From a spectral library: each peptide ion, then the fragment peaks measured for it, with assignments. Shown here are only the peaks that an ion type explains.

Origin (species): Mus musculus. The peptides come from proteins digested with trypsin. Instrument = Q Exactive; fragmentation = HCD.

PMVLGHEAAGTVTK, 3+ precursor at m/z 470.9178
110.0719;0.534 H immonium
116.0715;0.118 y2-NH3^2
129.1028;1.000 y1-H2O
130.0866;0.524 y1-NH3
147.1131;0.762 y1
201.1058;0.453 a2
229.1006;0.337 b2
248.1608;0.249 y2
258.1455;0.121 internal GTV
318.1711;0.184 b6^2
328.1684;0.107 b3
382.6915;0.225 b7^2
457.2408;0.155 y9^2
485.7518;0.261 y10^2
542.2931;0.194 y11^2
576.3365;0.125 y6
591.8289;0.239 y12^2
647.3733;0.297 y7
657.3458;0.355 y13^2
776.4188;0.246 y8
970.4987;0.105 y10
Chance of being right: 0.99

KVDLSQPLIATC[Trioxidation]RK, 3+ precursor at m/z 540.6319
129.1028;0.869 y1-H2O
130.0868;0.418 y1-NH3
147.1132;0.477 y1
211.1451;0.156 b2-NH3
303.2143;0.182 y2
327.1858;0.183 b6-H2O^2
384.7176;0.106 b7^2
454.2072;0.269 y3
475.2593;0.153 y8^2
555.2573;0.554 y4
608.2831;0.174 y5-H2O
626.2935;0.780 y5
654.3538;0.182 b6-NH3
671.3748;1.000 b6
739.3777;0.655 y6
881.5102;0.240 b8
949.5084;0.109 y8
Chance of being right: 0.90

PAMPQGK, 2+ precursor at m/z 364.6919
70.0661;1.000 P immonium
84.0454;0.072 Q-NH3 immonium
84.0817;0.158 K-NH3 immonium
101.0715;0.039 Q immonium
104.0535;0.051 M immonium
129.1028;0.176 y1-H2O
130.0866;0.104 y1-NH3
141.1026;0.309 a2
147.1133;0.155 y1
169.0976;0.412 b2
186.1244;0.018 y2-H2O
204.1347;0.077 y2
226.1191;0.130 internal PQ
283.1406;0.028 internal PQG
300.1379;0.047 b3
315.1668;0.026 y3-NH3
332.1939;0.027 y3
411.2378;0.030 y4-H2O
429.2465;0.275 y4
560.2878;0.059 y5
631.3250;0.033 y6
Chance of being right: 0.99